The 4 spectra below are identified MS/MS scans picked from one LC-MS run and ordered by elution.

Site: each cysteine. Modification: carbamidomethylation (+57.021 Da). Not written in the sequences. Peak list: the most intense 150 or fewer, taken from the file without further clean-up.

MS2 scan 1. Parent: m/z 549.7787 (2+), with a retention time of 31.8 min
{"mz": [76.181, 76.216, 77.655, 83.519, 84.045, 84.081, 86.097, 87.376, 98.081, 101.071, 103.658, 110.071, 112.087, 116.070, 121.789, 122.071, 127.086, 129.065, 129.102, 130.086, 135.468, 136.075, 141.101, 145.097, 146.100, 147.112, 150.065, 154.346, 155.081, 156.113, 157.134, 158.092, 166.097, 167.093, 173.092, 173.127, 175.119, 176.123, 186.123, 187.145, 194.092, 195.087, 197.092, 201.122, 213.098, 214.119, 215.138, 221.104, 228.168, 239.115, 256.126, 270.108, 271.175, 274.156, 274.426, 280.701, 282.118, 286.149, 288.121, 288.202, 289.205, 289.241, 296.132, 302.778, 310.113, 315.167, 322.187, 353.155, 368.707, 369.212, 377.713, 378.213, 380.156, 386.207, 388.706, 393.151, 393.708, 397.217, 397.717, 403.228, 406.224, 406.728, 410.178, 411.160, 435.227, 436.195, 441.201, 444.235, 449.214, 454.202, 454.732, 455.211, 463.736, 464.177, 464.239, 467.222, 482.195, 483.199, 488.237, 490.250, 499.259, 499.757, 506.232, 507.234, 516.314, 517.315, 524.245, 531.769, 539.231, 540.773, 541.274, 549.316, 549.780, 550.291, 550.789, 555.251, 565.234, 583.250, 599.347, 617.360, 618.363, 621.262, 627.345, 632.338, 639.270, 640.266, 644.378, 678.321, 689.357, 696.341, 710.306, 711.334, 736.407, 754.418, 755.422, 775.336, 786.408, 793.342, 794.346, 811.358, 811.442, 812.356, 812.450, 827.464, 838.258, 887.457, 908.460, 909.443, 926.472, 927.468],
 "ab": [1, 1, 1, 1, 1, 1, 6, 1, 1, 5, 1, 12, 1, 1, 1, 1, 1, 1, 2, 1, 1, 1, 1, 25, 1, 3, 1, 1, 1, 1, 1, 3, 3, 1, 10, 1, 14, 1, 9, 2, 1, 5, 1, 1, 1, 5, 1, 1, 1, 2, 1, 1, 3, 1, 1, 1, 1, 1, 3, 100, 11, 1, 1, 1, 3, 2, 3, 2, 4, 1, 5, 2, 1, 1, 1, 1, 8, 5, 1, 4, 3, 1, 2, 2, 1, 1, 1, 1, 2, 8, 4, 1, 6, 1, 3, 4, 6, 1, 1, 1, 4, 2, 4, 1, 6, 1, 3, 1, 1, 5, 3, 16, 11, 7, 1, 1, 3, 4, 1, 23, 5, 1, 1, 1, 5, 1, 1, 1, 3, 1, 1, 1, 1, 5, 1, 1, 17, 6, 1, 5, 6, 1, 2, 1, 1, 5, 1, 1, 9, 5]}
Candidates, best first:
  TADGHTIDLR 99%
Matched intensity: 72%
Protein match: Larval serum protein 1 beta chain (Lsp1beta, P11996)
Residues: 414-423
Peak annotations:
y1+ 175.119
y2+ 288.202
y3+ 403.228
y4+ 516.314
y5+ 617.360
y6+ 754.418
y6++ 377.713
y7+ 811.442
y7++ 406.224
y8+ 926.472
y8++ 463.736
y9++ 499.259
b2+ 173.092
b3+ 288.121
b5+ 482.195
b6+ 583.250
b8+ 811.358
y1-NH3+ 158.092
y2-NH3+ 271.175
y3-NH3+ 386.207
y5-H2O+ 599.347
y6-H2O+ 736.407
y6-H2O++ 368.707
y7-H2O++ 397.217
y8-H2O+ 908.460
y8-NH3+ 909.443
y8-H2O++ 454.732
y9-H2O++ 490.250
b2-H2O+ 155.081
b3-H2O+ 270.108
b6-H2O+ 565.234
b7-H2O+ 678.321
b8-H2O+ 793.342
a2+ 145.097
a5+ 454.202
a6+ 555.251
prec-H2O++ 540.773
prec++ 549.780
int(GH-CO) 167.093
int(TI-CO) 187.145
int(GH) 195.087
int(TI) 215.138
int(HT-H2O) 221.104
int(HT) 239.115
int(GHT) 296.132
int(DGH) 310.113
int(DGHT) 411.160
int(HTID) 467.222
immonium L/I 86.097
immonium H 110.071
immonium R-NH3 112.087
a2+ M+1 146.100
y1+ M+1 176.123
y2+ M+1 289.205
y6-H2O++ M+1 369.212
y6++ M+1 378.213
y7-H2O++ M+1 397.717
y7++ M+1 406.728
y8++ M+1 464.239
b5+ M+1 483.199
y9++ M+1 499.757
y4+ M+1 517.315
prec-H2O++ M+1 541.274
y5+ M+1 618.363
y6+ M+1 755.422
b8-H2O+ M+1 794.346
b8+ M+1 812.356
y7+ M+1 812.450
y8+ M+1 927.468

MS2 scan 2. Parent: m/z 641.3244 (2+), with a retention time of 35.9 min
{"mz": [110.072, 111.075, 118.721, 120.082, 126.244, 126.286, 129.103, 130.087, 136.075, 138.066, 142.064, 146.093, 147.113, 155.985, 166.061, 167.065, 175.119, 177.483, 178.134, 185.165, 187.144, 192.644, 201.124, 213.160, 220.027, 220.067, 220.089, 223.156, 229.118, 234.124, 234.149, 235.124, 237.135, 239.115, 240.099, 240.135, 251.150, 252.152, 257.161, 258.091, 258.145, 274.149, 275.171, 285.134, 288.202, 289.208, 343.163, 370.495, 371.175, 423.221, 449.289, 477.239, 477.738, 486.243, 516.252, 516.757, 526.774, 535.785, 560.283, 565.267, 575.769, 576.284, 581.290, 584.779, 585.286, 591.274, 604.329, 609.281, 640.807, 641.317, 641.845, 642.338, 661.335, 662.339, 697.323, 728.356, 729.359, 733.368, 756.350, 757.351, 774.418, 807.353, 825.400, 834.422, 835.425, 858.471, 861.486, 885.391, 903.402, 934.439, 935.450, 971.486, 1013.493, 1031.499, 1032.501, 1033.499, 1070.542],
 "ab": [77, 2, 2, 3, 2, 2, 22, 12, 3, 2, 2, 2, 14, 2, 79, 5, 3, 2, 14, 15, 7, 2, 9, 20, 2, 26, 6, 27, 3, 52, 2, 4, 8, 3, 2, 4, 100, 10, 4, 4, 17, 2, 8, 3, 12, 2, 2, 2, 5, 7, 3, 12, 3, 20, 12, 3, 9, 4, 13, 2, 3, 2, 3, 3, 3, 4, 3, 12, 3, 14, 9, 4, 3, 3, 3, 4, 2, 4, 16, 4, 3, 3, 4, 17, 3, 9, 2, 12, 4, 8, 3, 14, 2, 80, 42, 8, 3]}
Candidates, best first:
  IHPCLTHFEK 99%
Matched intensity: 51%
Protein match: Ryanodine receptor (RyR, Q24498)
Residues: 906-915
Peak annotations:
y1+ 147.113
y3+ 423.221
y4+ 560.283
y5+ 661.335
y6+ 774.418
y7+ 934.439
y8+ 1031.499
y8++ 516.252
y9++ 584.779
b2+ 251.150
y1-H2O+ 129.103
y1-NH3+ 130.087
y2-H2O+ 258.145
y8-H2O+ 1013.493
y9-H2O++ 575.769
a2+ 223.156
int(TH) 239.115
int(PC) 258.091
int(HF) 285.134
int(PCL) 371.175
int(PCLTH) 609.281
int(PCLTHF) 756.350
immonium H 110.072
immonium F 120.082
immonium H M+1 111.075
b2+ M+1 252.152
y8++ M+1 516.757
int(PCLTHF) M+1 757.351
y7+ M+1 935.450
y8+ M+1 1032.501
y8+ M+2 1033.499
Likely co-fragmented peptide: VLVHTESLEQK [z=2] - b2+ 213.160, y2+ 275.171, b4+ 449.289, y5+ 604.329, y6+ 733.368, y7+ 834.422, y9+ 1070.542

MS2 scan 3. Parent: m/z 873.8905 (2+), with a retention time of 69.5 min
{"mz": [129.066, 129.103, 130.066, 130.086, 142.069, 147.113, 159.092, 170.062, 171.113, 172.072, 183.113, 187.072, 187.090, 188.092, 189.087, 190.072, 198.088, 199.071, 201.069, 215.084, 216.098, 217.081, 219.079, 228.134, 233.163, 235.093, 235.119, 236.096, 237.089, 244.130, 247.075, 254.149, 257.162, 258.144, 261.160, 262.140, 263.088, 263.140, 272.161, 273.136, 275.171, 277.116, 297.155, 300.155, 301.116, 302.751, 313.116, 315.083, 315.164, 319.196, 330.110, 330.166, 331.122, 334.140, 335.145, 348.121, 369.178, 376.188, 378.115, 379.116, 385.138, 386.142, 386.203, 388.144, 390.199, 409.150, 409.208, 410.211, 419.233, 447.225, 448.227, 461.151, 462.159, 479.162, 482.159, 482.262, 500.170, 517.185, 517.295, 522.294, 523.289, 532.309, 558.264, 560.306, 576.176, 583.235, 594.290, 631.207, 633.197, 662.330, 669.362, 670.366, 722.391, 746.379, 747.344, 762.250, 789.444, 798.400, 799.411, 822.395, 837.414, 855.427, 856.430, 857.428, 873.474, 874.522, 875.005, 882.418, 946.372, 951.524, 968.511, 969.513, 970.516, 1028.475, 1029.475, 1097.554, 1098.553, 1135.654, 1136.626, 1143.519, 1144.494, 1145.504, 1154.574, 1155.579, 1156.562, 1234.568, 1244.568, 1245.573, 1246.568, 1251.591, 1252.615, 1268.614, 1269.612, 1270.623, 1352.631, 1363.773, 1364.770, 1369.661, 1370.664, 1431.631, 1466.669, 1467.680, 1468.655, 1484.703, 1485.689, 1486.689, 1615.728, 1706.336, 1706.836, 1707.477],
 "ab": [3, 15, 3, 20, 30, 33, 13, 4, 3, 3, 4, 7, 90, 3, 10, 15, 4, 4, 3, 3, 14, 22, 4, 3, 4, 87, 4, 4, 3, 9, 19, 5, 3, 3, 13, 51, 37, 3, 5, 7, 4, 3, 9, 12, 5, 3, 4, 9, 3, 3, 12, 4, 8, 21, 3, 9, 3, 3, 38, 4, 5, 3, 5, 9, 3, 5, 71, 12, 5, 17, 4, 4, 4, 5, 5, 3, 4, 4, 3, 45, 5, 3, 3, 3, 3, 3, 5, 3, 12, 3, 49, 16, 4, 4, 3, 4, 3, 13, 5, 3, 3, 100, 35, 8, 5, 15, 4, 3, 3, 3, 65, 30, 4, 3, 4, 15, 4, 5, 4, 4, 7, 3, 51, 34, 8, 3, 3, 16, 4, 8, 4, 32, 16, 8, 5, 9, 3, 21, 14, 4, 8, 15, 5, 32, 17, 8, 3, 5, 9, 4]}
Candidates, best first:
  MMDTNGELGEFLFDK 99%
Matched intensity: 71%
Peak annotations:
y1+ 147.113
y2+ 262.140
y3+ 409.208
y4+ 522.294
y5+ 669.362
y6+ 798.400
y7+ 855.427
y8+ 968.511
y9+ 1097.554
y10+ 1154.574
y11+ 1268.614
y12+ 1369.661
y13+ 1484.703
y14+ 1615.728
b2+ 263.088
b3+ 378.115
b4+ 479.162
y1-H2O+ 129.103
y1-NH3+ 130.086
y2-H2O+ 244.130
y7-H2O+ 837.414
y11-NH3+ 1251.591
y12-NH3+ 1352.631
y13-H2O+ 1466.669
b4-H2O+ 461.151
b5-NH3+ 576.176
b6-NH3+ 633.197
b7-NH3+ 762.250
a2+ 235.093
int(LG) 171.113
int(NG) 172.072
int(GE) 187.072
int(DT-CO) 189.087
int(TN-H2O) 198.088
int(DT-H2O) 199.071
int(TN) 216.098
int(DT) 217.081
int(MD-CO) 219.079
int(FL-CO) 233.163
int(MD) 247.075
int(FL) 261.160
int(EF) 277.116
int(GEL) 300.155
int(NGE) 301.116
int(DTN-H2O) 313.116
int(MDT-H2O) 330.110
int(DTN) 331.122
int(GEF) 334.140
int(MDT) 348.121
int(LFD) 376.188
int(DTNG) 388.144
int(LGEF) 447.225
a2+ M+1 236.096
int(GEF) M+1 335.145
b3+ M+1 379.116
y3+ M+1 410.211
int(LGEF) M+1 448.227
y5+ M+1 670.366
y7+ M+1 856.430
y7+ M+2 857.428
y8+ M+1 969.513
y8+ M+2 970.516
y9+ M+1 1098.553
y10+ M+1 1155.579
y11+ M+1 1269.612
y11+ M+2 1270.623
y12+ M+1 1370.664
y13-H2O+ M+1 1467.680

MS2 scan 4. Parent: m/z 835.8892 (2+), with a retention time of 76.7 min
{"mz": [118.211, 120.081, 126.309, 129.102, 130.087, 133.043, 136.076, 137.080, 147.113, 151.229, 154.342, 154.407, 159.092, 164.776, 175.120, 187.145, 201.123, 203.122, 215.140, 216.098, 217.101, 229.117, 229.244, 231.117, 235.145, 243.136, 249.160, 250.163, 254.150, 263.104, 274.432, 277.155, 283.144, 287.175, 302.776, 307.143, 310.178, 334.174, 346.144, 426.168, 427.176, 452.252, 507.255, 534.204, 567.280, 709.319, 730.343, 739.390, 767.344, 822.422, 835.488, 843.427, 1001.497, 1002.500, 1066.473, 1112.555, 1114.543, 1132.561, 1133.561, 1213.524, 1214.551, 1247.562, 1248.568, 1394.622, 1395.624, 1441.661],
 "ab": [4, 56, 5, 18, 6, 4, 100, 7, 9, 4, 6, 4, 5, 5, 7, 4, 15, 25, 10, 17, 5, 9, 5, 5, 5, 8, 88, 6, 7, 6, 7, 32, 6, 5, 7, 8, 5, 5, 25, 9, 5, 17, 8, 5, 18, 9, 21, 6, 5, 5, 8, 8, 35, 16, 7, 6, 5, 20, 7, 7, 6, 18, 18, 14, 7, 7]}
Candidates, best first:
  LYFDMGTLYDSFAK 99%
Matched intensity: 64%
Protein match: Glutathione S-transferase D5 (GstD5, Q9VG95)
Residues: 97-110
Peak annotations:
y1+ 147.113
y4+ 452.252
y5+ 567.280
y6+ 730.343
y7+ 843.427
y9+ 1001.497
y11+ 1247.562
y12+ 1394.622
b2+ 277.155
y1-H2O+ 129.102
y1-NH3+ 130.087
y2-NH3+ 201.123
a2+ 249.160
int(TL-CO) 187.145
int(TL) 215.140
int(FD) 263.104
int(YFD) 426.168
immonium F 120.081
immonium Y 136.076
immonium Y M+1 137.080
a2+ M+1 250.163
y9+ M+1 1002.500
y11+ M+1 1248.568
y12+ M+1 1395.624

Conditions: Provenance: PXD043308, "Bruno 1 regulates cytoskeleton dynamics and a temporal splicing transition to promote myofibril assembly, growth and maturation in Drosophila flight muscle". The specimen is from Drosophila melanogaster. Enzyme used for proteolysis: trypsin. Mass spectrometer: Q Exactive HF. Fragmentation method: HCD.